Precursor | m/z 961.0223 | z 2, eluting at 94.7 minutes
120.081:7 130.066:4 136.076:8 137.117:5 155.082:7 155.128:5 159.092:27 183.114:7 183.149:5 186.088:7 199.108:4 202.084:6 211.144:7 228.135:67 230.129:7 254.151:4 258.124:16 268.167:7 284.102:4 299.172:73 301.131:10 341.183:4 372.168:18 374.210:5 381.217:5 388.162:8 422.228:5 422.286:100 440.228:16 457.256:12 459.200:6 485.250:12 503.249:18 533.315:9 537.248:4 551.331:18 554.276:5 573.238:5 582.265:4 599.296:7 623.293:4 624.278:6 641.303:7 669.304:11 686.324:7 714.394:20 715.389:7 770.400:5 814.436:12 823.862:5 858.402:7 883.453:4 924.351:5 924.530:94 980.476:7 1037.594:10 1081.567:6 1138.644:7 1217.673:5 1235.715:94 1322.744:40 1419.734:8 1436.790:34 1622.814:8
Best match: INAWNSPTLPIYEPGLK(+8)
Estimated confidence: 99%
Also possible: nothing close
Modifications: a heavy SILAC label on K17 | Monoisotopic mass: 1920.0236 Da | Bond coverage: 10 of 16 | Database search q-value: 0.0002 | Source protein: UDP-glucose 6-dehydrogenase (UGDH, O60701) | Residues: 42-58 | Precursor neutral mass: 1920.030 Da
Identified fragments:
120.081 7 none
130.066 4 none
136.076 8 immonium Y
137.117 5 y1-H2O
155.082 7 internal-PG
155.128 5 y1
159.092 27 immonium W
183.114 7 none
183.149 5 internal-LP-CO
186.088 7 internal-NA
199.108 4 internal-PT
202.084 6 internal-NS
211.144 7 internal-LP
228.135 67 b2
230.129 7 internal-AW-CO
254.151 4 none
258.124 16 internal-AW
268.167 7 internal-PGL
284.102 4 none
299.172 73 b3
301.131 10 internal-WN
341.183 4 none
372.168 18 internal-NAW
374.210 5 internal-PIY
381.217 5 none
388.162 8 internal-WNS
422.228 5 none
422.286 100 y4
440.228 16 none
457.256 12 a4
459.200 6 internal-AWNS
485.250 12 b4
503.249 18 internal-PIYE
533.315 9 y5-H2O
537.248 4 none
551.331 18 y5
554.276 5 none
573.238 5 none
582.265 4 b5-NH3
599.296 7 b5
623.293 4 none
624.278 6 none
641.303 7 none
669.304 11 b6-NH3
686.324 7 b6
714.394 20 y6
715.389 7 none
770.400 5 none
814.436 12 none
823.862 5 none
858.402 7 none
883.453 4 none
924.351 5 none
924.530 94 y8
980.476 7 b9-NH3
1037.594 10 none
1081.567 6 none
1138.644 7 none
1217.673 5 none
1235.715 94 y11
1322.744 40 y12
1419.734 8 none
1436.790 34 y13
1622.814 8 none

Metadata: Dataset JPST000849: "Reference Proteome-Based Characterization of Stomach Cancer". Sample source (organism): Homo sapiens. Gastric cancer cell lysates mixed with a heavy SILAC-labelled reference proteome, digested, peptides fractionated, and fractions analysed by LC-MS/MS on a Q Exactive. Recorded for this sample: strain: SNU-1; material: cells; health: stomach cancer; fraction: fraction 7. The sample was digested using trypsin. Acquisition details: instrument Q Exactive, fragmentation HCD.